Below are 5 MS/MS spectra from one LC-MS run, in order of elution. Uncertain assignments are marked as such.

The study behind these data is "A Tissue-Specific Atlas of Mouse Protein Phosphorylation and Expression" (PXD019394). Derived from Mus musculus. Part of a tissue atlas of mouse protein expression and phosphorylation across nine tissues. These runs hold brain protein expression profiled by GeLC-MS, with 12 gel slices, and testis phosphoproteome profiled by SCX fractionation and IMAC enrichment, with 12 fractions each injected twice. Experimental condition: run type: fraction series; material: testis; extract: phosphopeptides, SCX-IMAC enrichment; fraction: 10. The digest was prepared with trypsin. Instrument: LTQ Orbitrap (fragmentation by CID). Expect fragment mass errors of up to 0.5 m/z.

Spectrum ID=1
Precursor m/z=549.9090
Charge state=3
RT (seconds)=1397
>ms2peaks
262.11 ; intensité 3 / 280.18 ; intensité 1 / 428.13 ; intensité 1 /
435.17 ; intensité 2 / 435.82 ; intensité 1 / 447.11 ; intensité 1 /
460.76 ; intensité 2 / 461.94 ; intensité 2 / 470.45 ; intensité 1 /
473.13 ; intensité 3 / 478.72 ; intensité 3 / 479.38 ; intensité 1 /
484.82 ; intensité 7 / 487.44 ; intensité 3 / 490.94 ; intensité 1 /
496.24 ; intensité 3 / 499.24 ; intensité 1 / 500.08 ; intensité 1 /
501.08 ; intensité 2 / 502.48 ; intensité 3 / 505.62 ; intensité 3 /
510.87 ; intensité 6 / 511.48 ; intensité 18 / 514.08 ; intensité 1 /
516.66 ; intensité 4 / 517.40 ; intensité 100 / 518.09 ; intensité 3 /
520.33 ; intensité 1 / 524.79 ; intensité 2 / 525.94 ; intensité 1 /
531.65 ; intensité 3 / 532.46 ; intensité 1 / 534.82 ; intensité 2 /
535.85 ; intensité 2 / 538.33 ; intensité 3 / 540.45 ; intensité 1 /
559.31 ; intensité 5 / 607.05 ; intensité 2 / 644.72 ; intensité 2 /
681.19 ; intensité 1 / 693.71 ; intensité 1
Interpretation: S[+79.9663]TS[+79.9663]KSKPNVPAESR
Estimated probability: 0.45
Runners-up: S[+79.9663]T[+79.9663]SKSKPNVPAESR (0.15); ST[+79.9663]S[+79.9663]KSKPNVPAESR (0.15); S[+79.9663]TSKS[+79.9663]KPNVPAESR (0.10)
Same sequence; the site is what is uncertain.
From protein: Serine/arginine-rich splicing factor 4 (Srsf4, Q8VE97); Observed mass: 1646.705 Da
Peaks accounted for (first sequence):
262.11: y2+
435.17: y8++
496.24: b9-H3PO4++
517.40: parent-H3PO4+++
559.31: y5+

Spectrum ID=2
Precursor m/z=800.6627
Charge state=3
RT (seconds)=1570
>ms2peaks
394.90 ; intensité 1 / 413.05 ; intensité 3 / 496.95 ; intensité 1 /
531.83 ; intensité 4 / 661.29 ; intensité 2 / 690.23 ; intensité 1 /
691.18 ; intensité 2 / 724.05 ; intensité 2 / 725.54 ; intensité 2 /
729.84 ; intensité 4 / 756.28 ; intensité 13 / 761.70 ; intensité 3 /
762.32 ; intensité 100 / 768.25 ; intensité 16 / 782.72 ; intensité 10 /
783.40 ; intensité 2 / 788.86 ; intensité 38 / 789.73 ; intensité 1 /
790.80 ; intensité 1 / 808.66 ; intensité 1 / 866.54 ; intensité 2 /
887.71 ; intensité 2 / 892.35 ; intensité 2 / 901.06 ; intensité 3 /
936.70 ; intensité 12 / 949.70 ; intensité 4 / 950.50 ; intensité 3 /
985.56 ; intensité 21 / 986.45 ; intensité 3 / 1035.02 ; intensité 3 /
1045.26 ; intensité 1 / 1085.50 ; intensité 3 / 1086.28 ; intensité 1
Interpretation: ETTVAS[+79.9663]DS[+79.9663]EEEAGKEESSVKK
Estimated probability: 0.60
Runners-up: ETTVAS[+79.9663]DSEEEAGKEESS[+79.9663]VKK (0.10); ETTVAS[+79.9663]DSEEEAGKEES[+79.9663]SVKK (0.10)
Same sequence; the site is what is uncertain.
From protein: Protein IWS1 homolog (Iws1, Q8C1D8); Observed mass: 2398.966 Da
Peaks accounted for (first sequence):
531.83: y10++
756.28: a7+
768.25: parent-H3PO4+++
788.86: b14-H2O++
866.54: y15++
901.06: y16-H3PO4++
936.70: y17-H3PO4++
949.70: y16++
985.56: y17++
1035.02: y18++
1085.50: y19++

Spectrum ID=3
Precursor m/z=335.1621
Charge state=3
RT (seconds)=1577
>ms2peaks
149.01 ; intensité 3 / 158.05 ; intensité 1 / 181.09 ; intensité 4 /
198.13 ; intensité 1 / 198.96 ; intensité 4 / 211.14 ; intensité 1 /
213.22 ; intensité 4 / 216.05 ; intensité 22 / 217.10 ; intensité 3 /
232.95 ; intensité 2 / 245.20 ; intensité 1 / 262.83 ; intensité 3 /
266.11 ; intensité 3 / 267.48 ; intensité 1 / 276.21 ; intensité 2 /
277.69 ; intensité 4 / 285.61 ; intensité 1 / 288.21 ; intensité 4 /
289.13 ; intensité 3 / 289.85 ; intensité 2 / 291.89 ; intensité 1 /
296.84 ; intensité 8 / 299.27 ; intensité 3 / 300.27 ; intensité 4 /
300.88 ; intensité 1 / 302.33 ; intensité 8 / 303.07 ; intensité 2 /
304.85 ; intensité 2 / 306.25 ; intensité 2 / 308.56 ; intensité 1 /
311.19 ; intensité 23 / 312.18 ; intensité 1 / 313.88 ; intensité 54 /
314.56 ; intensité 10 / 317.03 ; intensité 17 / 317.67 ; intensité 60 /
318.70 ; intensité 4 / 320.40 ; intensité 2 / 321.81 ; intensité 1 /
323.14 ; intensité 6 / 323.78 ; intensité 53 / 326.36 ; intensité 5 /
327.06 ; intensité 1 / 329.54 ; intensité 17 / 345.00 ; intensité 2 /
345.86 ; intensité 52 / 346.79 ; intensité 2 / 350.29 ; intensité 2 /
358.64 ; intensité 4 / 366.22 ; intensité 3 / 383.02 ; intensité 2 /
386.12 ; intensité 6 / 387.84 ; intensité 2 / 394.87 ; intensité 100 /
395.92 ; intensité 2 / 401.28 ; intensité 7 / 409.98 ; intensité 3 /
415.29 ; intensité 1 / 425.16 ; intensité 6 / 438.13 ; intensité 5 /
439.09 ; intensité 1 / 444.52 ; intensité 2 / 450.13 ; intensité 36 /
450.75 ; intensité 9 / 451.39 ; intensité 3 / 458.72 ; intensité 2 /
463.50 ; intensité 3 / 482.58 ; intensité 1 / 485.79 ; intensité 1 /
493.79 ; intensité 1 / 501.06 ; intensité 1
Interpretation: SQS[+79.9663]PVHLR
Estimated probability: 0.99
Runners-up: none
Chemical formula: C39H67N14O15P; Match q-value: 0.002; From protein: Msx2-interacting protein (Spen, Q62504); Observed mass: 1002.464 Da
Peaks accounted for:
216.05: b2+
288.21: y2+
311.19: y5++
329.54: parent-H2O+++
345.86: y6-H3PO4++
394.87: y6++
425.16: y3+

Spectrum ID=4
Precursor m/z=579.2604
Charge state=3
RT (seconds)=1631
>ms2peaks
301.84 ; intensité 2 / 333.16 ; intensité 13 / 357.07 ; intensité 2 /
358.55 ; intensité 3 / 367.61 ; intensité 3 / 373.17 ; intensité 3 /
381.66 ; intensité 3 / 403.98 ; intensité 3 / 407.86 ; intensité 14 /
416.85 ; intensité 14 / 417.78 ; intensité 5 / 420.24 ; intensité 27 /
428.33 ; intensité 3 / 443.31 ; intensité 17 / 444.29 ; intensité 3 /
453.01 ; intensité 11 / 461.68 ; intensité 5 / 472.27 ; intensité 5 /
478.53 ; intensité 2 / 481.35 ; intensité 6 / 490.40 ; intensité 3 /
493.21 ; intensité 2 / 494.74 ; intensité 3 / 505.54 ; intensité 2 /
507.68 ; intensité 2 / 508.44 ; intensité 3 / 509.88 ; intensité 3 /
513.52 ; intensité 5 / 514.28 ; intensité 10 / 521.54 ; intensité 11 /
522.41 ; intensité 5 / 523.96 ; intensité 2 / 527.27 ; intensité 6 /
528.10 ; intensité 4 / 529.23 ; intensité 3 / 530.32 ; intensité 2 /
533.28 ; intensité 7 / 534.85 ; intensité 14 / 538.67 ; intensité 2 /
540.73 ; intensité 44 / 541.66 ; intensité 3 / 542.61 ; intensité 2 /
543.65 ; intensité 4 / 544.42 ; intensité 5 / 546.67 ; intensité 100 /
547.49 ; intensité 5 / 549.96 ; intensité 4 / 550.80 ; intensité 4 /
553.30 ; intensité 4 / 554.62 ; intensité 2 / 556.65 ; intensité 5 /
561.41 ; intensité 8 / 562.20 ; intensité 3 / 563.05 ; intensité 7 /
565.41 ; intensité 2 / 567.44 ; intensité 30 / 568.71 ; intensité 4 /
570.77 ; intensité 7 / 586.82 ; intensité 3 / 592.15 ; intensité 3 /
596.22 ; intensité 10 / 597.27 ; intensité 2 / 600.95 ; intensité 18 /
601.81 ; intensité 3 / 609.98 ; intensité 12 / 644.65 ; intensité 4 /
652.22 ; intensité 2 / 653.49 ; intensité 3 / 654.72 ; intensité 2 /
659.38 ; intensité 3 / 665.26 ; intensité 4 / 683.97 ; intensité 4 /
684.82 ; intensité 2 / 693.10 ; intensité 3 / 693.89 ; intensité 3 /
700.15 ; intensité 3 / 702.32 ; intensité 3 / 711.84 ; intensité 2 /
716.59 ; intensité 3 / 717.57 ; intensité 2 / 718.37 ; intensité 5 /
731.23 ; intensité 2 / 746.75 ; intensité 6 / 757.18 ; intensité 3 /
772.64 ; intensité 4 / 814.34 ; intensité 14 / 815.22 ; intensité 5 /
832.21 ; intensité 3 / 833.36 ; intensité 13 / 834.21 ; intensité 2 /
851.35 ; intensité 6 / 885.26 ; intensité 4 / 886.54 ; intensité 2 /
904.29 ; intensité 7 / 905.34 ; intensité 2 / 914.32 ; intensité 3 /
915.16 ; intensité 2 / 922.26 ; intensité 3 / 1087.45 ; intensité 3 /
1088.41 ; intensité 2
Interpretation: ENGPREPAAGGS[+79.9663]LSGTR
Estimated probability: 0.99
Runners-up: none
Chemical formula: C66H111N24O29P; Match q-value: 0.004; From protein: TBC1 domain family member 10A (Tbc1d10a, P58802); Observed mass: 1734.759 Da
Peaks accounted for:
333.16: y3+
407.86: y8++
420.24: y4+
443.31: y9++
453.01: b9-H2O++
533.28: y5+
546.67: parent-H3PO4+++
553.30: b12-H3PO4++
609.98: b13-H3PO4++
653.49: b14-H3PO4++
659.38: y7-H3PO4+
814.34: y8+
815.22: y8+ 13C
833.36: b8-H2O+
834.21: b8-H2O+ 13C
851.35: b8+

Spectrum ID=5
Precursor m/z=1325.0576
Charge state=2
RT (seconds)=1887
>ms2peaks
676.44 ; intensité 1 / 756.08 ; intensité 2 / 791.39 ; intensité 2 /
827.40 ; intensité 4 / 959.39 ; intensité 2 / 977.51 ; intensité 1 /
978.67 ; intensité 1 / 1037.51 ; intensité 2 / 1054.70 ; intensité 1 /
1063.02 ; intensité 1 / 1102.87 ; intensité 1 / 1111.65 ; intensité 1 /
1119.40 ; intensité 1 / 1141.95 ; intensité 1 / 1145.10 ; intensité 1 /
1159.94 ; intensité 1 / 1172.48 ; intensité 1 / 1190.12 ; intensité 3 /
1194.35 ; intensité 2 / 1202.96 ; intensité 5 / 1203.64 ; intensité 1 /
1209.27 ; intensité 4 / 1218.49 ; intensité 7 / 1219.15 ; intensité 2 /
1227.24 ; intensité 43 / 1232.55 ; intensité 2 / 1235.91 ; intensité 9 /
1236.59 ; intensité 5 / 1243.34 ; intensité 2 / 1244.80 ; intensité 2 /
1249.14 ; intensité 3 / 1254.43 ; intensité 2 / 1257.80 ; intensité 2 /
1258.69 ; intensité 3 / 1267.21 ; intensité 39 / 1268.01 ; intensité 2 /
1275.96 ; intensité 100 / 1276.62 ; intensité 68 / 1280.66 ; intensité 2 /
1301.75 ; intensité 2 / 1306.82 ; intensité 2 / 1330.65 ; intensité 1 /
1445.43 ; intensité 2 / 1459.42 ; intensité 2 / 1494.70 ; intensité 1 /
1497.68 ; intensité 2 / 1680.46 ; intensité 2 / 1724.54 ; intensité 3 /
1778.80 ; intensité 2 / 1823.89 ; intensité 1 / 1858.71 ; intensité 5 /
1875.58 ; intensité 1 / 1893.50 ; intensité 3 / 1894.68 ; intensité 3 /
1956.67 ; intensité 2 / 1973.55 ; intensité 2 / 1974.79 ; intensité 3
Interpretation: TARPNSEAPLS[+79.9663]GS[+79.9663]EDADDSNKLSK
Estimated probability: 0.95
Runners-up: none
Chemical formula: C100H167N31O49P2; From protein: Eukaryotic translation initiation factor 5B (Eif5b, Q05D44); Observed mass: 2648.101 Da
Peaks accounted for:
791.39: y7+
827.40: b8+
1190.12: y22-H3PO4++
1202.96: b23-H3PO4++
1275.96: parent-H3PO4++
1330.65: b13-H3PO4+
1459.42: b14-H3PO4+
1724.54: y16-H3PO4+
1858.71: b17+
1893.50: y17+
1894.68: y17+ 13C